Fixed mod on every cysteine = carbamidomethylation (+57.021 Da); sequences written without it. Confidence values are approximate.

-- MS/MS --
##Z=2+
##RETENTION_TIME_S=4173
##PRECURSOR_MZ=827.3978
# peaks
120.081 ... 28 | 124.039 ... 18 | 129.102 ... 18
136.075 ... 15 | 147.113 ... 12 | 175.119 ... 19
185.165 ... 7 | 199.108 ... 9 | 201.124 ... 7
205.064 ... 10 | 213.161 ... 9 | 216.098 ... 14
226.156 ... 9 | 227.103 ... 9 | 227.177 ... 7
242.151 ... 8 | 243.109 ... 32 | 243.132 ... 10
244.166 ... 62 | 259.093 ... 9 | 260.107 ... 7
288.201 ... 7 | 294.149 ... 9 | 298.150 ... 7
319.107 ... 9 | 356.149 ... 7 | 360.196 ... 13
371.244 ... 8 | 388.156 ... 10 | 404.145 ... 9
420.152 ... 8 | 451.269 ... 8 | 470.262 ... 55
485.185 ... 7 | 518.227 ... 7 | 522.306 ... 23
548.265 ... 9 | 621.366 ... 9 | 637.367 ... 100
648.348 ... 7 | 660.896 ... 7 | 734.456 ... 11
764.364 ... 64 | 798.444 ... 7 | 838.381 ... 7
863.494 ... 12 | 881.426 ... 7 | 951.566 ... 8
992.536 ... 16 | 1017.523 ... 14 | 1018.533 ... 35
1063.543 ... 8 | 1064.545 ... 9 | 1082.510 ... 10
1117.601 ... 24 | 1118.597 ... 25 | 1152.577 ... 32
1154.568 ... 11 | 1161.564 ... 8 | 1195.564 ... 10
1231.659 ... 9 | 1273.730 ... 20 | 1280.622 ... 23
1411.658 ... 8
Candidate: GGQMQCEELVAYLR (near certain, 99%)
Chemical formula: C69H112N20O23S2
Calculated mass: 1652.7651 Da
Bond coverage: 11 of 13
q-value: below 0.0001
Organism: Mus musculus
Neutral mass: 1652.781 Da
Order taken from the database: G1-Q3
What each peak is: 136.075 imm. Y, 175.119 y1, 243.109 b3, 288.201 y2, 451.269 y3, 485.185 b5-NH3, 522.306 y4, 621.366 y5, 734.456 y6, 863.494 y7, 992.536 y8, 1152.577 y9, 1280.622 y10, 1411.658 y11

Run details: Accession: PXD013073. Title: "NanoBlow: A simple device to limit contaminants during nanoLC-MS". The sample under study is from Mus musculus. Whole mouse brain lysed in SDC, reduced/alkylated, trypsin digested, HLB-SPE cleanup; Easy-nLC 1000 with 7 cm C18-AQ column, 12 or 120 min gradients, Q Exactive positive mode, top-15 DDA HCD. Recorded for this sample: material: brain tryptic digest; dose: 100 ng peptide injected. Proteins were cut into peptides with trypsin. Fragment spectra were generated by HCD and measured on Q Exactive.